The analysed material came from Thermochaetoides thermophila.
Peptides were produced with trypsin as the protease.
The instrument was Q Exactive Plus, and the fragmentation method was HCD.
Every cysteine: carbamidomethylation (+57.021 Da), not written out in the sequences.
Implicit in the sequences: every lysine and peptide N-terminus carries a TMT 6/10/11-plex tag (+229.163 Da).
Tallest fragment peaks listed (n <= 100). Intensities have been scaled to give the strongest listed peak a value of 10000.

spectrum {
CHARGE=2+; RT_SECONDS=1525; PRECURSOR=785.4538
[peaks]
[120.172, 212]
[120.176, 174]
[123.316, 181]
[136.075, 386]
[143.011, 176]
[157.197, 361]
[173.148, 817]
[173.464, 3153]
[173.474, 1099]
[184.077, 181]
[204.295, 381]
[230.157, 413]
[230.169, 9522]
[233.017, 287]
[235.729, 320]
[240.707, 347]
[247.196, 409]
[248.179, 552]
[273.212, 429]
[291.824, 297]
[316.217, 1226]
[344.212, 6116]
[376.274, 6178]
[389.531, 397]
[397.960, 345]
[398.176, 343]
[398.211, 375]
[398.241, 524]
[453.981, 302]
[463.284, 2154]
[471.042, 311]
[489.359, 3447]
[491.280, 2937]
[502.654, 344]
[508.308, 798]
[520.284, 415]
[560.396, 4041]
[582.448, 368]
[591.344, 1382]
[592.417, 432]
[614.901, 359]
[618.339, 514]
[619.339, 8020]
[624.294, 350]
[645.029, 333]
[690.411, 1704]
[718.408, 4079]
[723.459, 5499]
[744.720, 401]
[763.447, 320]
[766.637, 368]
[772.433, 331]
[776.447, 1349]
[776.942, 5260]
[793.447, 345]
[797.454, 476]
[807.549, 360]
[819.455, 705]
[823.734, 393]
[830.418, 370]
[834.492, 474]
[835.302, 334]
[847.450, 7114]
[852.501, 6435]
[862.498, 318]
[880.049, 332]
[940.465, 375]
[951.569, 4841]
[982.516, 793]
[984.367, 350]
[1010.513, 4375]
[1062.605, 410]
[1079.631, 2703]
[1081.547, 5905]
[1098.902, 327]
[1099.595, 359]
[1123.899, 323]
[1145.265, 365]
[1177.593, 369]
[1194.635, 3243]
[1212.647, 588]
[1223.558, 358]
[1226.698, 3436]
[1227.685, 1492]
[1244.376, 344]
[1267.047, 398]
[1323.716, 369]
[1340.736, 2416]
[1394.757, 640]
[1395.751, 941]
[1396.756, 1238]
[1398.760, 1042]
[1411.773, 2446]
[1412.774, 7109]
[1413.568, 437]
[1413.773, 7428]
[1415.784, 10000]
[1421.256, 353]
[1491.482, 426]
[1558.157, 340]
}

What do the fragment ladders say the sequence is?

Neutral precursor mass: 1568.893 Da, from m/z 785.4538 at charge 2+.

y series from the C-terminal end, starting value H2O + H+ (19.018):
y1 376.274: +357.256 = K(+229.16)
y2 489.359: +113.085 = L/I
y3 560.396: +71.037 = A
y4 723.459: +163.063 = Y
y5 852.501: +129.042 = E
y6 951.569: +99.068 = V
y7 1079.631: +128.062 = Q
y8 1226.698: +147.067 = F
Subtract the last y ion from the whole peptide (MH+): 343.20 = N with the terminal +229.16

b ions in order from the N-terminus, measured from a proton (1.007):
b1 344.212: +343.205 = N with the terminal +229.16
b2 491.280: +147.068 = F
b3 619.339: +128.059 = Q
b4 718.408: +99.069 = V
b5 847.450: +129.042 = E
b6 1010.513: +163.063 = Y
b7 1081.547: +71.034 = A
b8 1194.635: +113.088 = L/I
From: last b ion; to: whole peptide (MH+ - H2O); difference: 357.25 = K(+229.16)

The spectrum matches NFQVEYALK, whose calculated mass is 1568.897 Da. The steps do not tell L from I, so the letters chosen there are not shown by the ladders.

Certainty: confident
Labelled peaks:
136.075  immonium Y
230.169  whole tag
316.217  a1
344.212  b1
376.274  y1
463.284  a2
489.359  y2
491.280  b2
560.396  y3
591.344  a3
619.339  b3
690.411  a4
718.408  b4
723.459  y4
776.447  parent-H2O++
776.942  parent-NH3++
819.455  a5
830.418  b5-NH3
834.492  y5-H2O
847.450  b5
852.501  y5
951.569  y6
982.516  a6
1010.513  b6
1062.605  y7-NH3
1079.631  y7
1081.547  b7
1194.635  b8
1226.698  y8